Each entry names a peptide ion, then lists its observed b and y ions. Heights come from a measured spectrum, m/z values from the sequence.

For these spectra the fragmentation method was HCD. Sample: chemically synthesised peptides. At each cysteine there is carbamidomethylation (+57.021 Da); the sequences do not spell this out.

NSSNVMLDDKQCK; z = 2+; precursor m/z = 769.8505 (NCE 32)
> (1037.475 1.00) y8
> (202.082 0.49) b2
> (906.435 0.48) y7
> (793.351 0.37) y6
> (502.226 0.31) b5
> (563.297 0.27) y4
> (678.324 0.27) y5
> (1136.544 0.24) y9
> (403.157 0.20) b4
> (669.313 0.19) y11^2
> (307.143 0.17) y2
> (1250.587 0.17) y10
> (712.829 0.13) y12^2
> (435.202 0.12) y3
> (625.797 0.11) y10^2
> (289.114 0.09) b3
> (568.776 0.04) y9^2
> (1337.619 0.04) y11
> (147.113 0.03) y1
> (519.241 0.03) y8^2
> (633.266 0.03) b6

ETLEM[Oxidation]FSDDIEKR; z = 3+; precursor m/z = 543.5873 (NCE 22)
> (578.769 1.00) y9^2
> (505.251 0.83) y8^2
> (643.290 0.76) y10^2
> (431.717 0.40) y7^2
> (699.832 0.37) y11^2
> (231.098 0.08) b2
> (330.687 0.05) y5^2
> (388.201 0.05) y6^2
> (303.214 0.04) y2
> (750.356 0.04) y12^2
> (273.174 0.03) y4^2
> (660.367 0.02) y5
> (862.427 0.02) y7
> (152.111 0.01) y2^2
> (344.182 0.01) b3
> (473.224 0.01) b4
> (545.341 0.01) y4
> (775.394 0.01) y6

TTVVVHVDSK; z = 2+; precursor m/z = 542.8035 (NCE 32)
> (783.436 1.00) y7
> (684.367 0.89) y6
> (882.504 0.82) y8
> (234.145 0.73) y2
> (585.299 0.73) y5
> (203.103 0.61) b2
> (441.756 0.35) y8^2
> (302.171 0.27) b3
> (448.240 0.26) y4
> (401.239 0.20) b4
> (147.113 0.19) y1
> (492.280 0.19) y9^2
> (851.462 0.19) b8
> (349.172 0.18) y3
> (392.222 0.11) y7^2
> (637.367 0.11) b6
> (342.687 0.10) y6^2
> (736.435 0.07) b7
> (983.552 0.06) y9
> (500.308 0.04) b5
> (293.153 0.02) y5^2
> (938.494 0.02) b9

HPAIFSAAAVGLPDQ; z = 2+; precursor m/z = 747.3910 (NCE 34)
> (359.156 1.00) y3
> (262.103 0.28) y2
> (147.076 0.24) y1
> (1022.542 0.18) b11
> (866.452 0.16) b9
> (1135.626 0.15) b12
> (795.415 0.10) b8
> (235.119 0.09) b2
> (965.520 0.07) b10
> (398.211 0.06) b8^2
> (419.240 0.04) b4
> (433.730 0.04) b9^2
> (724.378 0.04) b7
> (306.156 0.03) b3
> (472.240 0.03) y4
> (566.309 0.03) b5
> (653.341 0.02) b6
> (362.692 0.01) b7^2
> (483.264 0.01) b10^2

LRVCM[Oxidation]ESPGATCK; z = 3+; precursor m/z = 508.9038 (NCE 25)
> (633.302 1.00) y6
> (317.155 0.57) y6^2
> (446.704 0.35) b7^2
> (403.188 0.22) b6^2
> (892.402 0.19) b7
> (536.250 0.14) y5
> (805.370 0.12) b6
> (529.292 0.10) b4
> (676.327 0.08) b5
> (720.334 0.08) y7
> (338.667 0.07) b5^2
> (360.671 0.05) y7^2
> (270.192 0.04) b2
> (307.143 0.03) y2
> (369.261 0.03) b3
> (408.191 0.03) y3
> (479.228 0.03) y4
> (849.377 0.02) y8
> (147.113 0.01) y1
> (265.149 0.01) b4^2
> (495.231 0.01) b8^2

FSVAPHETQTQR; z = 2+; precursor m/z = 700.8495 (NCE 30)
> (996.486 1.00) y8
> (498.746 0.78) y8^2
> (450.220 0.37) y7^2
> (534.265 0.21) y9^2
> (762.374 0.20) y6
> (1067.523 0.15) y9
> (334.176 0.14) b3
> (633.331 0.14) y5
> (997.474 0.13) b9
> (899.433 0.12) y7
> (235.108 0.10) b2
> (499.241 0.10) b9^2
> (627.315 0.10) y11^2
> (583.799 0.09) y10^2
> (405.213 0.07) b4
> (175.119 0.04) y1
> (404.225 0.02) y3
> (532.284 0.02) y4
> (639.325 0.02) b6
> (1166.591 0.02) y10
> (303.178 0.01) y2

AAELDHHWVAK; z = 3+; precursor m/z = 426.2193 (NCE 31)
> (218.150 1.00) y2
> (143.081 0.81) b2
> (147.113 0.74) y1
> (640.357 0.44) y5
> (389.211 0.43) y6^2
> (603.307 0.34) y10^2
> (567.788 0.32) y9^2
> (317.218 0.25) y3
> (446.725 0.24) y7^2
> (892.442 0.22) y7
> (777.415 0.17) y6
> (272.124 0.10) b3
> (320.682 0.08) y5^2
> (774.353 0.07) b7
> (1005.526 0.07) y8
> (530.254 0.04) b9^2

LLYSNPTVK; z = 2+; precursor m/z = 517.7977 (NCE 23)
> (808.420 1.00) y7
> (227.175 0.34) b2
> (645.357 0.18) y6
> (921.504 0.11) y8
> (404.714 0.08) y7^2
> (444.282 0.04) y4
> (461.256 0.04) y8^2
> (558.325 0.04) y5
> (390.239 0.03) b3
> (147.113 0.01) y1